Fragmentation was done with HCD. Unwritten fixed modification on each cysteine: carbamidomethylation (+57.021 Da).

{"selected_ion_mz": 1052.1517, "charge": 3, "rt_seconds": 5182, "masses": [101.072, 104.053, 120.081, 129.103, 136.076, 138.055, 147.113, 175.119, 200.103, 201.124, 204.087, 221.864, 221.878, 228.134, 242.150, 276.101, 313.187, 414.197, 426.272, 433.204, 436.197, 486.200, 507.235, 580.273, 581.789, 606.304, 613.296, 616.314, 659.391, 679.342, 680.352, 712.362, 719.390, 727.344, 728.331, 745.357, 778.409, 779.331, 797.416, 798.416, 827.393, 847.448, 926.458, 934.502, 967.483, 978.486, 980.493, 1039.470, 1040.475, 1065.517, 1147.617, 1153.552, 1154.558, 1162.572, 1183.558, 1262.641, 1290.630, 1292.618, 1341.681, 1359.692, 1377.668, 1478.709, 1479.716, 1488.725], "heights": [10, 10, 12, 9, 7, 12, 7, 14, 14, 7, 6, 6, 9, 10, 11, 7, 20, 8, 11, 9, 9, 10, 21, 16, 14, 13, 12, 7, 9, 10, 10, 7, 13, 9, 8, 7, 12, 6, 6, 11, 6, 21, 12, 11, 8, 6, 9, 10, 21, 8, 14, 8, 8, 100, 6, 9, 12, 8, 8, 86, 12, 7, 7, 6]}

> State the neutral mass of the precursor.
3153.433 Da, calculated as (m/z − 1.00728) × 3.

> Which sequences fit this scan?
1. AQAGADVVDVAADSMSGMTSQPSMGALVACTR | 0.99

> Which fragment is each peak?
1162.572	y11
507.235	y4
847.448	y8
175.119	y1
581.789	y11^2
200.103	b2
606.304	y5
719.390	y6
926.458	b10
1377.668	y13
1290.630	y12
613.296	b7
242.150	int VAA
101.072	immonium Q
104.053	immonium M
436.197	y3
1065.517	y10
414.197	int TSQP
276.101	int MSG
1479.716	y14 isotope
1478.709	y14
712.362	b8
827.393	b9
1183.558	b13
978.486	y9

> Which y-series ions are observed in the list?
y1, y3, y4, y5, y6, y8, y9, y10, y11, y12, y13 and y14.